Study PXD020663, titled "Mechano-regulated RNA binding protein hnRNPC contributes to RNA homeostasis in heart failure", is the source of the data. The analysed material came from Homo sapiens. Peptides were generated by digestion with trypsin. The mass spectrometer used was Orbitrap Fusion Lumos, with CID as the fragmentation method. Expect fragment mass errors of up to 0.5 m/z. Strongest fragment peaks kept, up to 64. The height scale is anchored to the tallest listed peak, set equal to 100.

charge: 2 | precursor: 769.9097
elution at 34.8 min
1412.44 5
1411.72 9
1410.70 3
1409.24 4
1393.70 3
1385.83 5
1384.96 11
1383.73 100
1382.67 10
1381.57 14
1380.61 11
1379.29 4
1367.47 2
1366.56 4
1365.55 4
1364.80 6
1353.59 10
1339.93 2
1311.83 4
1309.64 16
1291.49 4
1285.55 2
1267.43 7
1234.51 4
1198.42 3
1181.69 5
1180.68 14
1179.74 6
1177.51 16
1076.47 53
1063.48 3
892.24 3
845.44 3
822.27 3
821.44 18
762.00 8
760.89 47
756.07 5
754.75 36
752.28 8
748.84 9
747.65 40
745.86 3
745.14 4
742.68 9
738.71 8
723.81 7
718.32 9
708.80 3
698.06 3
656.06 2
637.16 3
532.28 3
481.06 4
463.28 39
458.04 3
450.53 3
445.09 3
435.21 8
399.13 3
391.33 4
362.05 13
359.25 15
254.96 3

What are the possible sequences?
[TMTpro]-GTPSSSPYVSPR
Chance of being right: 99%
Not ruled out: none

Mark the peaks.
359.25: y3 | 362.05: b1 | 435.21: a2 | 463.28: b2 | 532.28: a3 | 718.32: y6 | 760.89: precursor-H2O(2+) | 821.44: b6 | 822.27: b6 iso1 | 1063.48: b8-H2O | 1076.47: y10 | 1177.51: y11 | 1180.68: b9 | 1181.69: b9 iso1 | 1364.80: b11